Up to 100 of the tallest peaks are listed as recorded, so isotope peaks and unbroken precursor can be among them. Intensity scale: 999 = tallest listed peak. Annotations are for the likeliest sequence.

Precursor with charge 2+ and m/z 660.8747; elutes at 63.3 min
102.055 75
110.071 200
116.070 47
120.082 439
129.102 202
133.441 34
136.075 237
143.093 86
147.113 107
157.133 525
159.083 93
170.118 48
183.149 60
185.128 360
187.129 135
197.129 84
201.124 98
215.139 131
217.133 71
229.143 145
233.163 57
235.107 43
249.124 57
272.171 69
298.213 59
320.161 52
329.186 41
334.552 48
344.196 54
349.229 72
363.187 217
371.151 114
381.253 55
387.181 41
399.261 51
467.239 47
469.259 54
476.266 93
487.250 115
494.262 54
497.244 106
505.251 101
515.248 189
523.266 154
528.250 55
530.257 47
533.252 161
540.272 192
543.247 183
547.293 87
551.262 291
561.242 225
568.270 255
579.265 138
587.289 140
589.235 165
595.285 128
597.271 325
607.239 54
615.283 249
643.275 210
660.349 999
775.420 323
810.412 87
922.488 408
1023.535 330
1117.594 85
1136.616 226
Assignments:
* 102.055 = imm E
* 120.082 = imm F
* 129.102 = y1-H2O
* 147.113 = y1
* 157.133 = a2
* 185.128 = b2
* 298.213 = b3
* 363.187 = y3
* 381.253 = b4-H2O
* 399.261 = b4
* 476.266 = y4
* 775.420 = y7
* 922.488 = y8
* 1023.535 = y9
* 1136.616 = y10
Peptide matches: {"AILTFIDAISEK": "confident"}
Chemical formula: C61H101N13O19
Intensity explained: 33%
Bond coverage: 7 of 11
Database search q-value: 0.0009
Neutral mass: 1319.735 Da
Residues the ladder does not order: A1-I2, I6-A8, S10-E11

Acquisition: Enzymatic digestion was performed using trypsin.